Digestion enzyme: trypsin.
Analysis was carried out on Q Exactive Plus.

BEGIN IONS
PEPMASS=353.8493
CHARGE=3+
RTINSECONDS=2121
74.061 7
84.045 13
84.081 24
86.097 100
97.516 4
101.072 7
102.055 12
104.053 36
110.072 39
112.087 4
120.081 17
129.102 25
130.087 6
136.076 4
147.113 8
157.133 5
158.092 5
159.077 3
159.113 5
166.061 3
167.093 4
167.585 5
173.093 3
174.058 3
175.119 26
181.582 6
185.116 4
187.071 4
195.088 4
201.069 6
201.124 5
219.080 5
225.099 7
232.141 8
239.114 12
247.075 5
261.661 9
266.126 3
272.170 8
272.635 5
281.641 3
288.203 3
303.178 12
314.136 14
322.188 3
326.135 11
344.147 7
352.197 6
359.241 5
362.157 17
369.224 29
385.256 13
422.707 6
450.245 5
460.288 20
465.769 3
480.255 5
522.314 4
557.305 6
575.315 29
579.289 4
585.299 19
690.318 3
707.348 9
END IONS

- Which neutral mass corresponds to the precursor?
  1058.526 Da, calculated as (m/z − 1.00728) × 3.

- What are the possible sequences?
  1) HSHISEPPR, 0.99

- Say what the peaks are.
  m/z 84.045: imm(E-H2O)
m/z 86.097: imm(L/I)
m/z 102.055: imm(E)
m/z 110.072: imm(H)
m/z 112.087: imm(R-NH3)
m/z 158.092: y1-NH3
m/z 175.119: y1
m/z 181.582: b3²⁺
m/z 185.116: y3²⁺
m/z 201.124: int IS
m/z 225.099: b2
m/z 272.170: y2
m/z 272.635: b5-H2O²⁺
m/z 281.641: b5²⁺
m/z 314.136: int SEP
m/z 344.147: b3-H2O
m/z 352.197: y3-NH3
m/z 362.157: b3
m/z 369.224: y3
m/z 480.255: y4-H2O
m/z 585.299: y5

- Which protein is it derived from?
  5'-3' exoribonuclease 4 (XRN4, Q9FQ04), residues 695 to 703.

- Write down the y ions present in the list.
  y1, y2, y3 and y5.